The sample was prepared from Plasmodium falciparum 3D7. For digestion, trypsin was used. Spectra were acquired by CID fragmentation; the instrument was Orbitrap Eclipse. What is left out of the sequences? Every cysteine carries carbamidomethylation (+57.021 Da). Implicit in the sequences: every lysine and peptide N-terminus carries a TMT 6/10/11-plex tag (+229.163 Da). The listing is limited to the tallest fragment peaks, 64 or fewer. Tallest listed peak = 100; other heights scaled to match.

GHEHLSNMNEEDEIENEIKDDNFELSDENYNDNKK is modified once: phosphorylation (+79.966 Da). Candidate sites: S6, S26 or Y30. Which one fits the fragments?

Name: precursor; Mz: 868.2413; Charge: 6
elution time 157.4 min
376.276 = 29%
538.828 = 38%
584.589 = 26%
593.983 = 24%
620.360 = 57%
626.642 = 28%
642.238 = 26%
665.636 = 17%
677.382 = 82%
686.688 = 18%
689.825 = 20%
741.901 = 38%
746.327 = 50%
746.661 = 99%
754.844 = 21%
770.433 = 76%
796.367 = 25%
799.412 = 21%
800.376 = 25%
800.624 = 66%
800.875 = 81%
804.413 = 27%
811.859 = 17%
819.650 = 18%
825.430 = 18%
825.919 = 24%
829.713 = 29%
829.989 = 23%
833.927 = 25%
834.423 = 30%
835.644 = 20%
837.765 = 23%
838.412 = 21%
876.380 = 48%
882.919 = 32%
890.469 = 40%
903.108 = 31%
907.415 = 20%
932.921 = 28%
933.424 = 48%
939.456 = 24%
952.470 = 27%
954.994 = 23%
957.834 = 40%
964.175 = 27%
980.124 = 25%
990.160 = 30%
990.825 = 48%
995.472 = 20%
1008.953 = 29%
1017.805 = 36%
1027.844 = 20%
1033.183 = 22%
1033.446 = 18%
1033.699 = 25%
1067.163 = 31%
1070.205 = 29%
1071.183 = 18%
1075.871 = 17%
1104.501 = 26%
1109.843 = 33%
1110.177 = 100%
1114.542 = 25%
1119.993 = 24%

With the modification on S26 there is a fit to y6^2 at 620.360, y7^2 at 677.382 and y8^2 at 741.901; with it on Y30 there is not. Evidence: b17^3 at 746.327, b13^2 at 876.380 and b22^3 at 1017.805. Fits S26. Does not fit S6. The peptide is GHEHLSNMNEEDEIENEIKDDNFELS(+79.97)DENYNDNKK, with the modification on S26.

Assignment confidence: very strong
Peaks accounted for:
376.28  y1
538.83  y5^2
584.59  b13^3
620.36  y6^2
626.64  y11^3
677.38  y7^2
689.83  b10^2
741.90  y8^2
746.33  b17^3
746.66  b17^3 iso1
799.41  y9^2
811.86  b12^2
833.93  y10-H3PO4^2
834.42  y10-H3PO4^2 iso1
876.38  b13^2
882.92  y10^2
890.47  b6
903.11  b19^3
932.92  b14^2
933.42  b14^2 iso1
939.46  y11^2
952.47  y17^3
954.99  y12-H3PO4^2
990.16  y18^3
995.47  y12-NH3^2
1017.81  b22^3
1071.18  y20^3
1109.84  b24^3
1110.18  b24^3 iso1